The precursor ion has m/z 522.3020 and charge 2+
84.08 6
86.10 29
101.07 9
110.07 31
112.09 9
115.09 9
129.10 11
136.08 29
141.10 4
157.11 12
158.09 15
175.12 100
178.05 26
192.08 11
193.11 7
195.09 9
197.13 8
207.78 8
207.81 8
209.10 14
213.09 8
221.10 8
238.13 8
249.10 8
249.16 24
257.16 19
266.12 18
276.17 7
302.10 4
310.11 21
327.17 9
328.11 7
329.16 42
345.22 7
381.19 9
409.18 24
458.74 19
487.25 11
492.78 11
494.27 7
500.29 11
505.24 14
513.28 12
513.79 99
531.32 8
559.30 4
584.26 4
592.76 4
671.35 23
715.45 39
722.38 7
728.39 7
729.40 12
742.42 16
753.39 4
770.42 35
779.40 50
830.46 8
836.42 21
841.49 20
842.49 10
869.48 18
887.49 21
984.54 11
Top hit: RGDAITGVVR
Reliability: almost certain, 99%
Alternative assignments: none close
Chemical formula: C43H78N16O14
Explained intensity: 50%
Bonds covered: 7 of 9
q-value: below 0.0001
Protein match: Transcription termination factor Rho (rho, A0A9R0P577)
Stretches of unproven order: A4-I5, T6-G7
Assigned peaks:
| m/z | ion |
|---|---|
| 175.12 | y1 +R |
| 531.32 | y5 |
| 715.45 | y7 +AI |
| 830.46 | y8 +D |
| 887.49 | y9 +G |
| 329.16 | b3 +RGD |
| 513.28 | b5 +AI |
| 671.35 | b7 +TG |
| 770.42 | b8 +V |
| 869.48 | b9 +V |
| 157.11 | y1-H2O |
| 158.09 | y1-NH3 |
| 257.16 | y2-NH3 |
| 327.17 | b7-H2O^2 |
| 753.39 | b8-NH3 |
| 742.42 | a8 |
| 841.49 | a9 |
| 513.79 | precursor-NH3^2 |
| 86.10 | immonium L/I |
| 112.09 | immonium R-NH3 |

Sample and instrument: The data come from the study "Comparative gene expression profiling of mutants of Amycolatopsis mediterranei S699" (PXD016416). This one is from Amycolatopsis mediterranei S699. Conditions of this sample: material: cells. The protease here was trypsin. Spectra from Q Exactive.